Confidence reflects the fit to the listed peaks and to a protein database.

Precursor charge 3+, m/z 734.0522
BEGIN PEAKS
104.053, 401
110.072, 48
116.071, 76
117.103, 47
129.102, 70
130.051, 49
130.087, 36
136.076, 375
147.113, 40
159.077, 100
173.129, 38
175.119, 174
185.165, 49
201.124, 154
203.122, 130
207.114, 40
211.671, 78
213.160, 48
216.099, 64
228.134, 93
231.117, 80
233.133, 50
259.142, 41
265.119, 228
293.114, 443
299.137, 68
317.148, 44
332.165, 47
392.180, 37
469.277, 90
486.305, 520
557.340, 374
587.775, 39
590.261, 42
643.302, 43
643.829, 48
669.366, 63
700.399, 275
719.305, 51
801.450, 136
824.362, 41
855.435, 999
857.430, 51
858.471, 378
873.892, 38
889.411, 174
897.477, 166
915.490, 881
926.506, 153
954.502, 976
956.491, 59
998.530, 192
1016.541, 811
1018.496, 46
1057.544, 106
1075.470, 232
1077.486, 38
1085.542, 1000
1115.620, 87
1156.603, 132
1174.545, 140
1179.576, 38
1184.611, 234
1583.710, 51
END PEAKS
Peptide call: VIQRGDADVMVTGGTE[Methyl]APLTR (highly likely, 90%)
Modifications: methylation on E16
Molecular formula: C92H158N28O32S
Monoisotopic mass: 2199.1318 Da
Cleavages seen: 13 of 20
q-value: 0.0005
Protein match: 3-oxoacyl-[acyl-carrier-protein] synthase 2 (fabF, O34340)
Protein positions: 177-197
Organism: Bacillus subtilis
Precursor neutral mass: 2199.135 Da
Residues whose order the peaks leave open: V1-I2, Q3-D6, A7-D8, P18-T20
What each peak is:
175.119 y1
486.305 y4
557.340 y5
700.399 y6
801.450 y7
858.471 y8
915.490 y9
1016.541 y10
1115.620 y11
213.160 b2
669.366 b6
855.435 b8
954.502 b9
1085.542 b10
1184.611 b11
259.142 y2-NH3
469.277 y4-NH3
897.477 y9-H2O
998.530 y10-H2O
185.165 a2
926.506 a9
1057.544 a10
159.077 TG internal
173.129 VT-CO internal
201.124 VT internal
203.122 VM-CO internal
216.099 TGG internal
231.117 VM internal
317.148 TGGT internal
332.165 MVT internal
104.053 imm M

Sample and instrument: organism=Bacillus subtilis subsp. subtilis str. 168. Protein cleavage by trypsin. Acquired on Q Exactive.